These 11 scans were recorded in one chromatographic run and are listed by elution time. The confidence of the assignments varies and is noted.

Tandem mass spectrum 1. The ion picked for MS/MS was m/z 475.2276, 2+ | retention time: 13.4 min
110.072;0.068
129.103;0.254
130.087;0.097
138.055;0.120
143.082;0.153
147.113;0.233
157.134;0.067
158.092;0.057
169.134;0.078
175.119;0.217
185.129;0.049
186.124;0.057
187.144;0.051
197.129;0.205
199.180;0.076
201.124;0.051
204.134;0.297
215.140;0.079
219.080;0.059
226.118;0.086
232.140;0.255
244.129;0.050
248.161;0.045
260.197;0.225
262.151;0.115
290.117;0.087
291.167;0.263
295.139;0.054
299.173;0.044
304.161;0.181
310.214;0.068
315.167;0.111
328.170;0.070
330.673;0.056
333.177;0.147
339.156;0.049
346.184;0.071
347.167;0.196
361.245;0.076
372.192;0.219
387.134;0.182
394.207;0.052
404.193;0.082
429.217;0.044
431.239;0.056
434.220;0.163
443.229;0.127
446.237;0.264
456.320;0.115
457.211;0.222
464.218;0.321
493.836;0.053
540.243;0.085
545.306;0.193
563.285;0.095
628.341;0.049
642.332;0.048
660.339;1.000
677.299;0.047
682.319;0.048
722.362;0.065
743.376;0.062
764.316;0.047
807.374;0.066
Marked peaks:
m/z 147.11: y1
m/z 204.13: y2
m/z 333.18: y3
m/z 464.22: y4
m/z 563.29: y5
m/z 660.34: y6
m/z 330.67: y6^2
m/z 807.37: y7
m/z 404.19: y7^2
m/z 143.08: b2
m/z 290.12: b3
m/z 129.10: y1-18
m/z 130.09: y1-17
m/z 186.12: y2-18
m/z 315.17: y3-18
m/z 642.33: y6-18
m/z 743.38: y7-64
m/z 372.19: y7-64^2
m/z 226.12: b3-64
m/z 682.32: b7-64
m/z 443.23: prec-64^2
m/z 328.17: PVM internal
m/z 457.21: PVME internal
Ranked matches:
1. AAM[Oxidation]PVMEGK | 0.99
Measured neutral mass: 948.441 Da | Residues the ladder does not order: none

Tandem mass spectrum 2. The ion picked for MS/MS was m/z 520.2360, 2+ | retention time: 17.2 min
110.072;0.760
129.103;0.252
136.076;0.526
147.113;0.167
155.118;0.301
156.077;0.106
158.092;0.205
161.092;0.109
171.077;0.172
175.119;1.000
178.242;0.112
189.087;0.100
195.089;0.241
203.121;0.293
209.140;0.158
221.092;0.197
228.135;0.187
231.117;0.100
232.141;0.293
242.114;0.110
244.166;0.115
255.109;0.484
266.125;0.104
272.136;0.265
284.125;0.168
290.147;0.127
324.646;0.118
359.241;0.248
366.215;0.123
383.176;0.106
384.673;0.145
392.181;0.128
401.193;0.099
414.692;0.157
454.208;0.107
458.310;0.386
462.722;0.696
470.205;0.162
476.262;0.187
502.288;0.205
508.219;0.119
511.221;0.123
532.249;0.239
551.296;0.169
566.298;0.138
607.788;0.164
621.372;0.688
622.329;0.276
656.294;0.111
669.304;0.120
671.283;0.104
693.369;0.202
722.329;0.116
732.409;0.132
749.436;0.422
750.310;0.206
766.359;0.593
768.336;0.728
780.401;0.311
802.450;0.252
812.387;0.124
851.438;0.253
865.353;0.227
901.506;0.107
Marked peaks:
m/z 175.12: y1
m/z 290.15: y2
m/z 508.22: y4
m/z 671.28: y5
m/z 768.34: y6
m/z 384.67: y6^2
m/z 462.72: y7^2
m/z 272.14: b2
m/z 532.25: b4
m/z 865.35: b7
m/z 158.09: y1-17
m/z 454.21: y7-17^2
m/z 255.11: b2-17
m/z 136.08: imm. Y
Ranked matches:
1. DRPYSMDR | 0.99
Measured neutral mass: 1038.457 Da | Residues the ladder does not order: S5-M6
Likely co-fragmented peptide: YGAHGTSHQYVALR, charge 3, m/z 520.60; its peaks: b2 221.09, y3 359.24, y4 458.31, y5 621.37, y6 749.44

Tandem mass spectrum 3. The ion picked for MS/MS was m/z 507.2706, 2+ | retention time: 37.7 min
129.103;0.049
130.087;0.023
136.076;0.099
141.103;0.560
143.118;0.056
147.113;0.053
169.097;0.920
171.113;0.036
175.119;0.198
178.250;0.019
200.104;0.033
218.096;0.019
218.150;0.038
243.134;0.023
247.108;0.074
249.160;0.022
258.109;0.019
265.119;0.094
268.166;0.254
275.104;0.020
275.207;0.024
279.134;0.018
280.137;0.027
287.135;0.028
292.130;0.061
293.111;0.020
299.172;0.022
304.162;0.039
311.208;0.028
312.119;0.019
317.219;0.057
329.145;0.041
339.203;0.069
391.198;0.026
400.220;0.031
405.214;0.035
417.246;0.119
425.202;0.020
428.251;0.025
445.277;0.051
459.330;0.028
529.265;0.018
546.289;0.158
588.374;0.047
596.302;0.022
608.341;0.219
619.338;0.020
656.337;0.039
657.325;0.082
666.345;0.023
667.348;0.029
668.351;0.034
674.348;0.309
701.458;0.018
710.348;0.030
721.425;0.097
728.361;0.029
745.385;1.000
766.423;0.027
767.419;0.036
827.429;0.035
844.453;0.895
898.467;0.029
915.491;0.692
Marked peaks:
m/z 147.11: y1
m/z 218.15: y2
m/z 317.22: y3
m/z 445.28: y4
m/z 608.34: y5
m/z 721.43: y6
m/z 293.11: b2
m/z 129.10: y1-18
m/z 130.09: y1-17
m/z 428.25: y4-17
m/z 275.10: b2-18
m/z 265.12: a2
m/z 136.08: imm. Y
Ranked matches:
1. EYIYQVAK | 0.90
Measured neutral mass: 1012.527 Da | Residues the ladder does not order: E1-Y2

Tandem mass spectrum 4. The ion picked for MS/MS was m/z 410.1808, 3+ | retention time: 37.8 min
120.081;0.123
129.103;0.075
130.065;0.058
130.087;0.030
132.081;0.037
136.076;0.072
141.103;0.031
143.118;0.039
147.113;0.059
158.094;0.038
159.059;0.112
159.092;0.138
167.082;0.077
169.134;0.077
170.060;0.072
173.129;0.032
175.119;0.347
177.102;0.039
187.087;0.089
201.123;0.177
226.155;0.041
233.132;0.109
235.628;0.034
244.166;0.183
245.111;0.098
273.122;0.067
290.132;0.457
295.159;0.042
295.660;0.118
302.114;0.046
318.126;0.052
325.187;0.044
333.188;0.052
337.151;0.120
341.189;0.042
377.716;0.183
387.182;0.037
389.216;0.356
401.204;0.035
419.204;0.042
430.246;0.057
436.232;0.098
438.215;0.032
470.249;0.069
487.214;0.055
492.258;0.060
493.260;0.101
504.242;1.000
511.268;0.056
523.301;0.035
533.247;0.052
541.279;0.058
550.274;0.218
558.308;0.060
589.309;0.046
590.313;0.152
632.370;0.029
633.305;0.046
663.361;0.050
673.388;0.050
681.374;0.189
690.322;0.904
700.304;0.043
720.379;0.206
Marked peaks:
m/z 175.12: y1
m/z 333.19: y3
m/z 470.25: y4
m/z 235.63: y4^2
m/z 633.31: y5
m/z 419.20: y7^2
m/z 158.09: y1-17
m/z 120.08: imm. F
m/z 136.08: imm. Y
Ranked matches:
1. EMMGFYHASR | 0.90
Measured neutral mass: 1227.521 Da | Residues the ladder does not order: E1-M3, G4-F5, A8-S9
Likely co-fragmented peptide: VGINGFGR, charge 2, m/z 410.23; its peaks: y4 436.23, y5 550.27, y6 663.36, y7 720.38

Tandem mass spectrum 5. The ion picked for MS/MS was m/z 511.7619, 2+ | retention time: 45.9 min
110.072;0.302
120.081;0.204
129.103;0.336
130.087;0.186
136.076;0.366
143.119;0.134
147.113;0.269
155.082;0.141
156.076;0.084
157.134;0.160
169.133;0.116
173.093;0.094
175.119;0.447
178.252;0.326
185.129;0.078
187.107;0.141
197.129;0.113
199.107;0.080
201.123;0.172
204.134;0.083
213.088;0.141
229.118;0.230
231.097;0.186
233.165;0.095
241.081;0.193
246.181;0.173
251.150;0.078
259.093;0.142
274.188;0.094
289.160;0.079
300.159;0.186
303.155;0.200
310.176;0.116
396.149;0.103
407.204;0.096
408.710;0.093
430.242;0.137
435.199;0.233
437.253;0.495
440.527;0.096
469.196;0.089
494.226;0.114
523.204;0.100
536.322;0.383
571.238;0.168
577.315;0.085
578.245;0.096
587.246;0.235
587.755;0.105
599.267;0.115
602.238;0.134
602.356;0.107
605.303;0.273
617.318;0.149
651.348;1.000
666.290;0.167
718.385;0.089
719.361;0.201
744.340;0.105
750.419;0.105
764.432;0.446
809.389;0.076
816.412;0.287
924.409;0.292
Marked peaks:
m/z 175.12: y1
m/z 274.19: y2
m/z 437.25: y3
m/z 536.32: y4
m/z 651.35: y5
m/z 764.43: y6
m/z 259.09: b2
m/z 241.08: b2-18
m/z 469.20: b4-18
m/z 231.10: a2
m/z 136.08: imm. Y
Ranked matches:
1. EEIDVYVR | 0.99
Taxon: Moorella thermoacetica | Measured neutral mass: 1021.509 Da | Residues the ladder does not order: none

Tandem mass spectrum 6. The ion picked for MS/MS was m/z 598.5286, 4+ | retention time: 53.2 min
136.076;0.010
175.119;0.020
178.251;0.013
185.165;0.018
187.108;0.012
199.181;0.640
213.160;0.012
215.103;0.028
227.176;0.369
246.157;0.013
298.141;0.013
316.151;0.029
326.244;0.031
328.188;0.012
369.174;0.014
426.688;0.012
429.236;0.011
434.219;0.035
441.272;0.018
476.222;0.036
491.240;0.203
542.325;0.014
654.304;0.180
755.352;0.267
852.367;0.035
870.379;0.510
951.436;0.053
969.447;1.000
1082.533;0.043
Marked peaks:
m/z 175.12: y1
m/z 136.08: imm. Y
Ranked matches:
1. QENRPAGM[Oxidation]AYFDNALAEAHGGR | 0.60
2. something else | 0.40
Measured neutral mass: 2390.085 Da
Likely co-fragmented peptide: LIVDTYGGMAR, charge 2, m/z 598.31; its peaks: b2 227.18, y2 246.16, b3 326.24, y4 434.22, b4 441.27, y5 491.24, y6 654.30, y7 755.35, y8 870.38, y9 969.45, y10 1082.53

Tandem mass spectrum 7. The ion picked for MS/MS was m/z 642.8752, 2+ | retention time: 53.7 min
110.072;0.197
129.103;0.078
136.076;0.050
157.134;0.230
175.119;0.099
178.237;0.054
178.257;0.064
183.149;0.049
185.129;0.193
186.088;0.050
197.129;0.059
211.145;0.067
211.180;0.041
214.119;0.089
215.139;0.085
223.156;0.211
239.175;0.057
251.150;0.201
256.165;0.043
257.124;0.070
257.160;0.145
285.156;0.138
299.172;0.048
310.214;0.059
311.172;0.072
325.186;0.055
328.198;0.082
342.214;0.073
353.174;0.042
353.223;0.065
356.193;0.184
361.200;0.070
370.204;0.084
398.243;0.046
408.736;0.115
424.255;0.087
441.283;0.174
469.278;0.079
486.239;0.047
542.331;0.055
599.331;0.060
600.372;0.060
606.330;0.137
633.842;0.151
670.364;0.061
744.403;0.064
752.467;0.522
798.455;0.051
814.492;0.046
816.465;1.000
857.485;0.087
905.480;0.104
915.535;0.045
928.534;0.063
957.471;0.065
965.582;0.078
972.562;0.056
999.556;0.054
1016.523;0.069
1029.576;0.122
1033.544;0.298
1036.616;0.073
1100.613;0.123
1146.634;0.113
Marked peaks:
m/z 606.33: y6
m/z 816.47: y8
m/z 408.74: y8^2
m/z 915.54: y9
m/z 972.56: y10
m/z 1029.58: y11
m/z 1100.61: y12
m/z 185.13: b2
m/z 256.17: b3
m/z 370.20: b5
m/z 469.28: b6
m/z 129.10: y1-18
m/z 542.33: y6-64
m/z 752.47: y8-64
m/z 965.58: y11-64
m/z 1036.62: y12-64
m/z 157.13: a2
m/z 342.21: a5
m/z 441.28: a6
m/z 186.09: AGG internal
m/z 214.12: GGV internal
m/z 285.16: AGGV internal
m/z 299.17: LAGG internal
m/z 310.21: VPI internal
m/z 311.17: GGVP internal
m/z 486.24: PIGAM[Oxidation] internal
Ranked matches:
1. ALAGGVPIGAM[Oxidation]LAK | 0.90
Measured neutral mass: 1283.736 Da | Residues the ladder does not order: A1-L2, P7-I8, G9-K14

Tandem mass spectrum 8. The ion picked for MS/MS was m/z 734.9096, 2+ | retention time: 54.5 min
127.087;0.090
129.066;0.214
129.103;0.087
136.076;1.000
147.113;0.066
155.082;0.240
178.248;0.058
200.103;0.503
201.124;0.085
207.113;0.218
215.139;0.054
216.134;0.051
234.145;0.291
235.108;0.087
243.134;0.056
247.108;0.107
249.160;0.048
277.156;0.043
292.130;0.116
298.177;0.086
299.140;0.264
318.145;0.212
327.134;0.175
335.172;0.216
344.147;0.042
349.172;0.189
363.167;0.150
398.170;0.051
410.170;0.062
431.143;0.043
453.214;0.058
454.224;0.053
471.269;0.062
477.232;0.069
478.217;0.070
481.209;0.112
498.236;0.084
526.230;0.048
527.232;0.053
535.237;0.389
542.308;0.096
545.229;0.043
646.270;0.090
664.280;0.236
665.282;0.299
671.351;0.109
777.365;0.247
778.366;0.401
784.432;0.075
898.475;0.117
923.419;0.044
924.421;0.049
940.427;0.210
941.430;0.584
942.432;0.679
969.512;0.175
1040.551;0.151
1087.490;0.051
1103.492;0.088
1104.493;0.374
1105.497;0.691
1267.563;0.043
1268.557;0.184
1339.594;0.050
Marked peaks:
m/z 471.27: y5
m/z 542.31: y6
m/z 671.35: y7
m/z 784.43: y8
m/z 898.48: y9
m/z 969.51: y10
m/z 1040.55: y11
m/z 215.14: b2
m/z 298.18: b3-18
Ranked matches:
1. ITTLAANLEAPAGAR | 0.90
Measured neutral mass: 1467.805 Da | Residues the ladder does not order: I1-T2, T3-L4, P11-R15
Likely co-fragmented peptide: GAAYYYLEGEDSK, charge 2, m/z 733.33; its peaks: b2 129.07, y1 147.11, b3 200.10, y2 234.15, y3 349.17, b4 363.17, y4 478.22, b5 526.23, y5 535.24, y6 664.28, y7 777.37, y8 940.43, y9 1103.49

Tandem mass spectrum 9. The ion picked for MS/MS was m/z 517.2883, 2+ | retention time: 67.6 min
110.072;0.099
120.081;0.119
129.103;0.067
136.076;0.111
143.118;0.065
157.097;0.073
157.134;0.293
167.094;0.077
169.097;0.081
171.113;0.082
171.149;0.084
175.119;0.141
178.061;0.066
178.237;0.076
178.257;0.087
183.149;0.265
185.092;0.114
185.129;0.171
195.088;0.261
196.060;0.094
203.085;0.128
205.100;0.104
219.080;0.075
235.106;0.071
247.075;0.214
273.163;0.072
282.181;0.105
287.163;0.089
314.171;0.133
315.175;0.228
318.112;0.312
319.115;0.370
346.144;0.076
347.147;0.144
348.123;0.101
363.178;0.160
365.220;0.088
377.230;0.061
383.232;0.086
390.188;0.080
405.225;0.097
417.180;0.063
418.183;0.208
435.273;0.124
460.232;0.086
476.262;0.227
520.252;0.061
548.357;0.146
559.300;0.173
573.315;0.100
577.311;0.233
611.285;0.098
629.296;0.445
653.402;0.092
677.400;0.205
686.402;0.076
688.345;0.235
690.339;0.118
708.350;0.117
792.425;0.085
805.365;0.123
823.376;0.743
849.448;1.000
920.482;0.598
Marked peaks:
m/z 175.12: y1
m/z 435.27: y3
m/z 548.36: y4
m/z 677.40: y5
m/z 792.43: y6
m/z 849.45: y7
m/z 920.48: y8
m/z 185.13: b2
m/z 157.13: a2
m/z 120.08: imm. F
Ranked matches:
1. LAGDEILFR | 0.99
Measured neutral mass: 1032.562 Da | Residues the ladder does not order: L7-F8

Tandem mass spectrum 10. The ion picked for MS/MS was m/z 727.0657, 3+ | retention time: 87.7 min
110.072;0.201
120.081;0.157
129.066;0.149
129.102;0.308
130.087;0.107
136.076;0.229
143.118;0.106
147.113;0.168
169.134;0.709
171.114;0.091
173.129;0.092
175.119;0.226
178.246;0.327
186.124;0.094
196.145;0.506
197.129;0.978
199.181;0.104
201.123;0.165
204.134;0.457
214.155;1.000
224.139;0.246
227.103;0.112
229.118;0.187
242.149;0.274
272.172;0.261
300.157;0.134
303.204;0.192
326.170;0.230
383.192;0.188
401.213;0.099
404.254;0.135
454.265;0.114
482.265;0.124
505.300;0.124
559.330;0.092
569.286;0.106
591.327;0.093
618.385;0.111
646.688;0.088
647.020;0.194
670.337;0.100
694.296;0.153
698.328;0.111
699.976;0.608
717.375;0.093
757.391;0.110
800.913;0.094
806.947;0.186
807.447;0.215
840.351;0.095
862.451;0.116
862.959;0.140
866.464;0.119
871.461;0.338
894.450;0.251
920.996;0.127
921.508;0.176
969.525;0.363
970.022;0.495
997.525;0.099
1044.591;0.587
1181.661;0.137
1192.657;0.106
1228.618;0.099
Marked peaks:
m/z 147.11: y1
m/z 204.13: y2
m/z 303.20: y3
m/z 404.25: y4
m/z 505.30: y5
m/z 618.39: y6
m/z 1044.59: y10
m/z 1181.66: y11
m/z 591.33: y11^2
m/z 806.95: y15^2
m/z 871.46: y16^2
m/z 921.00: y17^2
m/z 969.53: y18^2
m/z 646.69: y18^3
m/z 242.15: b2
m/z 129.10: y1-18
m/z 130.09: y1-17
m/z 186.12: y2-18
m/z 862.45: y16-18^2
m/z 862.96: y16-17^2
m/z 224.14: b2-18
m/z 214.16: a2
m/z 326.17: PVE internal
m/z 383.19: PVEG internal
m/z 482.27: PVEGV internal
m/z 110.07: imm. H
m/z 120.08: imm. F
m/z 647.02: y18^3 13C
m/z 807.45: y15^2 13C
m/z 970.02: y18^2 13C
Ranked matches:
1. QLPVEGVQFHPESILTTVGK | 0.99
Measured neutral mass: 2178.175 Da | Residues the ladder does not order: Q1-L2, G6-F9, P11-I14

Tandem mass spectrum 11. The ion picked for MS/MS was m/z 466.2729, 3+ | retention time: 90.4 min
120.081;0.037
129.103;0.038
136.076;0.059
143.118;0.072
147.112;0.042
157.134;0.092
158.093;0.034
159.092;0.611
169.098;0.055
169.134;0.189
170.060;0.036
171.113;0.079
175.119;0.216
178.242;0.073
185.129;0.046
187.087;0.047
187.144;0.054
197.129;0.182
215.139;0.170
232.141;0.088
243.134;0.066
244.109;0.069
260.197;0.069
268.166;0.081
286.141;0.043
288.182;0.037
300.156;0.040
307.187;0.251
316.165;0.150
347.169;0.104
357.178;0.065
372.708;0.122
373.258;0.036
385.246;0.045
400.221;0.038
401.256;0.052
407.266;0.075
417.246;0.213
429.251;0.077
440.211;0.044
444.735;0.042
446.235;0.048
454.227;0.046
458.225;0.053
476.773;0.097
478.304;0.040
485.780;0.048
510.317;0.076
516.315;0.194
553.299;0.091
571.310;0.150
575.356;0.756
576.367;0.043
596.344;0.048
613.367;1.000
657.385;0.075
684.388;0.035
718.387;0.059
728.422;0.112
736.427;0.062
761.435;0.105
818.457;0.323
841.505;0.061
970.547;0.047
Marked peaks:
m/z 175.12: y1
m/z 373.26: y3
m/z 510.32: y4
m/z 657.39: y5
m/z 728.42: y6
m/z 841.51: y7
m/z 970.55: y8
m/z 485.78: y8^2
m/z 243.13: b2
m/z 158.09: y1-17
m/z 476.77: y8-18^2
m/z 215.14: a2
m/z 120.08: imm. F
Ranked matches:
1. ELAIELAFHVVR | 0.90
Measured neutral mass: 1395.797 Da | Residues the ladder does not order: E1-L2, A3-I4
Likely co-fragmented peptide: LGWPAFLK, charge 2, m/z 466.27; its peaks: y1 147.11, b2 171.11, y2 260.20, y3 407.27, y4 478.30, y5 575.36, y6 761.44, y7 818.46

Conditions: The sample material stems from Moorella thermoacetica ATCC 39073. Conditions of this sample: strain: ATCC 39073. Proteolysis: trypsin. For these measurements the instrument was Orbitrap Fusion Lumos and fragmentation was done by HCD.